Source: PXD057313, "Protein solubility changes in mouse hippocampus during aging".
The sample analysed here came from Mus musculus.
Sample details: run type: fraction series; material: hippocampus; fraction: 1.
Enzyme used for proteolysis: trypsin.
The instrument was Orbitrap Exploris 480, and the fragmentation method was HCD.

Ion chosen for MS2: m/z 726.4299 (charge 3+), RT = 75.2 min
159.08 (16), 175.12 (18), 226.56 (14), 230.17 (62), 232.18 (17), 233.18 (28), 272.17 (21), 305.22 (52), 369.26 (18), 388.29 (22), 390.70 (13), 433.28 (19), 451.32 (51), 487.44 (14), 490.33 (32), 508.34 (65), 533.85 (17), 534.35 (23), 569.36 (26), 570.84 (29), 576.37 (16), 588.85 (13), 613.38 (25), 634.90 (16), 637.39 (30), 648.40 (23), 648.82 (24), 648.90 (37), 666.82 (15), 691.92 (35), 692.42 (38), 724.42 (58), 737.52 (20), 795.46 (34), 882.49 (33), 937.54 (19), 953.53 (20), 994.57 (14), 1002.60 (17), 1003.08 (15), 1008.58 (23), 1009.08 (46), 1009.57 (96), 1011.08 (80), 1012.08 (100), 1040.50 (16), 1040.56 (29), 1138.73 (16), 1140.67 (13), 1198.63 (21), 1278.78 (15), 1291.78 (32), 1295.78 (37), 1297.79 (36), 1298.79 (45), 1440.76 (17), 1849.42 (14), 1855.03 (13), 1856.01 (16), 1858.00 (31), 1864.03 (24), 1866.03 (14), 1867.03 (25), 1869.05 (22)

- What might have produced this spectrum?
  * [TMTpro]-K[TMTpro]LESASASASEGK[TMTpro] [99%]

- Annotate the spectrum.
  305.22 (tag ion), 369.26 (b1^2), 451.32 (y1), 490.33 (b3^2), 508.34 (y2), 533.85 (b4^2), 534.35 (b4^2+i), 569.36 (b5^2), 637.39 (y3), 648.40 (b7^2), 691.92 (b8^2), 692.42 (b8^2+i), 724.42 (y4), 737.52 (b1), 795.46 (y5), 882.49 (y6), 953.53 (y7), 1040.56 (y8), 1198.63 (y10), 1295.78 (b7), 1440.76 (y12)

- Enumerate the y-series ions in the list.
  y1, y2, y3, y4, y5, y6, y7, y8, y10 and y12.

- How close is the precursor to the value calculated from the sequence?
  The mass error is +7.2 ppm, as the calculated m/z is 726.4246.

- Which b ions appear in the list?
  b1, b3, b4, b5, b7 and b8.